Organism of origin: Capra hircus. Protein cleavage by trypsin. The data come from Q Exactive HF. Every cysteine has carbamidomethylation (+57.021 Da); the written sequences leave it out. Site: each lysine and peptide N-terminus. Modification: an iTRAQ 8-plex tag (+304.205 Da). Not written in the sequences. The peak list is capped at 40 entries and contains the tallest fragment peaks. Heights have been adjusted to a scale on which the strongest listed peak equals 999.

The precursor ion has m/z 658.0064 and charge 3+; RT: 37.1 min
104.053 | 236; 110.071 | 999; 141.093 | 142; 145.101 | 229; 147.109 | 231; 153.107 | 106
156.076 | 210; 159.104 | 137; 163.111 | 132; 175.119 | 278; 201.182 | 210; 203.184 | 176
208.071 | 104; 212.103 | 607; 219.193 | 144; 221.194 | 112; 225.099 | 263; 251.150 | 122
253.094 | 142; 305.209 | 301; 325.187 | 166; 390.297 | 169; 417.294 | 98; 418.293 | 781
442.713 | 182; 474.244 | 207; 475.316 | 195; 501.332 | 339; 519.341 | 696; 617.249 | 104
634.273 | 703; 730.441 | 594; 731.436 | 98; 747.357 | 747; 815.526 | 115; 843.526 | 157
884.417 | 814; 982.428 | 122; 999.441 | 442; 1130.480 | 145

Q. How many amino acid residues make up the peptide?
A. The peptide has 14 residues.

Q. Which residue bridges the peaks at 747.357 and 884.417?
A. The spacing of 137.060 matches histidine (H), whose residue mass is 137.059.

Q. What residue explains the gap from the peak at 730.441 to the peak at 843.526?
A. Observed 113.085, residue mass 113.084, matched to leucine or isoleucine (L/I).

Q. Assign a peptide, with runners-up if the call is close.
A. ITPNLMNHLCGNQR [0.99]

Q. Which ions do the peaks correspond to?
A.
m/z 175.12: y1
m/z 474.24: y4
m/z 634.27: y5
m/z 747.36: y6
m/z 884.42: y7
m/z 442.71: y7++
m/z 418.29: b1
m/z 519.34: b2
m/z 730.44: b4
m/z 843.53: b5
m/z 617.25: y5-NH3
m/z 501.33: b2-H2O
m/z 815.53: a5
m/z 212.10: internal PN
m/z 251.15: internal HL
m/z 325.19: internal PNL
m/z 104.05: Imm-M
m/z 110.07: Imm-H